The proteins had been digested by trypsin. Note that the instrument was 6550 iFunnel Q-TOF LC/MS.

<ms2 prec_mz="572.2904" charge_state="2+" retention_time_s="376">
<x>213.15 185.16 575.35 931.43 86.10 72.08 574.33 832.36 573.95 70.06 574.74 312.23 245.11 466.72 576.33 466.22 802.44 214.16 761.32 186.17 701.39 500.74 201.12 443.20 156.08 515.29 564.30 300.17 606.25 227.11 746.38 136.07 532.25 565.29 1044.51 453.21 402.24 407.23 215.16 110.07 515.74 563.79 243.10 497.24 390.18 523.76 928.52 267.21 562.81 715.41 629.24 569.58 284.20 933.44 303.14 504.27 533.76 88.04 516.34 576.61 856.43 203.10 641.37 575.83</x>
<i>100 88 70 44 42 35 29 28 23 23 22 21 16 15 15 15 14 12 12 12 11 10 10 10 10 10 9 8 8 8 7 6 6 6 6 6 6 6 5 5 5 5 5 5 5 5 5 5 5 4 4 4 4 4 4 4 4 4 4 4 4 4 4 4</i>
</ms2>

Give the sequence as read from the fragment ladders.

The precursor, m/z 572.2904 with charge state 2+, has neutral mass 1142.566 Da.

y series from the C-terminal end, starting value H2O + H+ (19.018):
y1 156.08: +137.06 = H
y2 227.11: +71.03 = A
y3 390.18: +163.07 = Y
y5 532.25: +142.07 = a mass that would fit A + A
y7 761.32: +229.07 = possibly D + N
y8 832.36: +71.04 = A
y9 931.43: +99.07 = V
y10 1044.51: +113.08 = L/I
Final y -> MH+: 99.06 = V

Putting the steps together: VLVA(229.07 Da)(142.07 Da)YAH. This is not a full sequence. L is written for L/I.

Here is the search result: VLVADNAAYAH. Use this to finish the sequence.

229.07 = DN (calculated 229.070)
142.07 = AA (calculated 142.074)
Peptide mass: 1142.572 Da (calculated).

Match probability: 99%
Peaks accounted for:
- imm V, 72.08
- imm L/I, 86.10
- imm D, 88.04
- imm H, 110.07
- imm Y, 136.07
- y1+, 156.08
- y2+, 227.11
- int LVA, 284.20
- b3+, 312.23
- y3+, 390.18
- y4-H2O+, 443.20
- y9++, 466.22
- y9++ isotope, 466.72
- y5+, 532.25
- y7+, 761.32
- y8+, 832.36
- y9+, 931.43
- y10+, 1044.51